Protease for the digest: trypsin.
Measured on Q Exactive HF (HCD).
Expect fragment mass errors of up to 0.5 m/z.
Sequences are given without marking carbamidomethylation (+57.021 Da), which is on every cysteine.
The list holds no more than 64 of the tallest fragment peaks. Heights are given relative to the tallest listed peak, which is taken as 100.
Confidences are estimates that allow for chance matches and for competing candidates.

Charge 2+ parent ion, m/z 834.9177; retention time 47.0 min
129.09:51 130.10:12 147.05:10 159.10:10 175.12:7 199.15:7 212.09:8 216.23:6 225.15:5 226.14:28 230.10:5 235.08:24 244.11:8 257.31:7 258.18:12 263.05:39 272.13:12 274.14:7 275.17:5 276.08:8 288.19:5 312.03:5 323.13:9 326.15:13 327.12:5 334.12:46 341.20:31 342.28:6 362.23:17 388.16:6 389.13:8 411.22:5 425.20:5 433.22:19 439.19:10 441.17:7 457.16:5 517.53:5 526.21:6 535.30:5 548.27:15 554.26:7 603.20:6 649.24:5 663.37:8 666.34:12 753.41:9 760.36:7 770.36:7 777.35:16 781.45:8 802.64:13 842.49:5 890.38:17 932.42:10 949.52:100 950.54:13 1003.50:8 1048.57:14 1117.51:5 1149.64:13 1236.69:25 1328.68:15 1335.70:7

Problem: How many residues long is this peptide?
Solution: Residue count: 14.

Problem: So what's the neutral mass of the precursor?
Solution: 1667.821 Da, obtained as 2 × (m/z − 1.00728).

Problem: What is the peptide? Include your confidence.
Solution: PKDPNNLLNDWSQK, probability 0.99

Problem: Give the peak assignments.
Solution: 129.09 [y1-H2O]; 147.05 [y1]; 159.10 [imm(W)]; 226.14 [b2]; 257.31 [y2-H2O]; 258.18 [y2-NH3]; 275.17 [y2]; 323.13 [b3-H2O]; 341.20 [b3]; 362.23 [y3]; 535.30 [b5-NH3]; 548.27 [y4]; 649.24 [b6-NH3]; 663.37 [y5]; 666.34 [b6]; 760.36 [y6-NH3]; 777.35 [y6]; 890.38 [y7]; 1003.50 [y8]; 1117.51 [y9]; 1328.68 [y11]

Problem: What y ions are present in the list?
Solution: y1, y2, y3, y4, y5, y6, y7, y8, y9 and y11.

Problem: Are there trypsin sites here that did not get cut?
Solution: Yes, 1: after K2.

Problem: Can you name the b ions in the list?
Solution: b2, b3 and b6.

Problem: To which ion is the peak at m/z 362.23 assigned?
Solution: The peak at m/z 362.23 is assigned to y3, which represents the last 3 residues (SQK), charge 1+.